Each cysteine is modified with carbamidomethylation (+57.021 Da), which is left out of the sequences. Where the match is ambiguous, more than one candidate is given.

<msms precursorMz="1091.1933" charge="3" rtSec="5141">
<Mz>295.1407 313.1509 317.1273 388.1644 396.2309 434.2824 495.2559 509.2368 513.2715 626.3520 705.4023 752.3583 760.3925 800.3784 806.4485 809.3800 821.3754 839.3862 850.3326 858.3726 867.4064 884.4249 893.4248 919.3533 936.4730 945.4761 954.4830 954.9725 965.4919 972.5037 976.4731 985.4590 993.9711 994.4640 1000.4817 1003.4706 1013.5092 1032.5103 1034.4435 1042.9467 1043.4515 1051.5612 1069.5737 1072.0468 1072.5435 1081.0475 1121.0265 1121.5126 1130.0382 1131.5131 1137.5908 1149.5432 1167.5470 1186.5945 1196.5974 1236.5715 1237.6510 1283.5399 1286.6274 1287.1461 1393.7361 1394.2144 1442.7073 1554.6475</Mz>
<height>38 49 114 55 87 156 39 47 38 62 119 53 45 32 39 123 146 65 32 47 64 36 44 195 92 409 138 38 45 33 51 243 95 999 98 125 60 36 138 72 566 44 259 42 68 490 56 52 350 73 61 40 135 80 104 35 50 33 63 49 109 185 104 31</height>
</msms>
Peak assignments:
m/z 396.2309: y3 +QSR(+6.02)
m/z 1000.4817: y9
m/z 1196.5974: y11 +PV
m/z 1130.0382: y20++
m/z 1286.6274: y23++ +SLL
m/z 1442.7073: y26++ +PSQ
m/z 317.1273: b3 +MGQ
m/z 388.1644: b4 +A
m/z 1013.5092: b10
m/z 867.4064: y15-NH3++
m/z 1032.5103: y19-H3PO4++
m/z 1081.0475: y20-H3PO4++
m/z 1121.0265: y20-H2O++
m/z 1121.5126: y20-NH3++
m/z 1137.5908: y21-H3PO4++
m/z 1237.6510: y23-H3PO4++
m/z 1393.7361: y26-H3PO4++
m/z 295.1407: int. PSQ-H2O
m/z 313.1509: int. PSQ
m/z 509.2368: int. PPAQD
m/z 626.3520: int. PSQSLL
Best hit: MGQAPSQSLLPPAQDQPR(+6.02)S(+79.97)PVPSAFSDQSR(+6.02)
Assignment confidence: probable, 90%
Backbone bonds with an ion: 7 of 29 | Source protein: Serine/arginine repetitive matrix protein 2 (SRRM2, Q9UQ35) | Position in protein: 2431-2460 | Precursor neutral mass: 3270.558 Da | Residues the ladder does not order: M1-Q3, P5-Q7, S8-L10, P11-S19, P20-V21, P22-D27, Q28-R30

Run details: Biological source: Homo sapiens. Experimental condition: strain: Jurkat (CD22BBz CAR clone) co-incubated with NALM6; material: cells; time: 15 min co-incubation; extract: phosphopeptides (TiO2 and Fe-NTA enrichment); fraction: high pH fraction 5. Enzyme: trypsin. How were the spectra acquired? On Q Exactive HF-X, using HCD.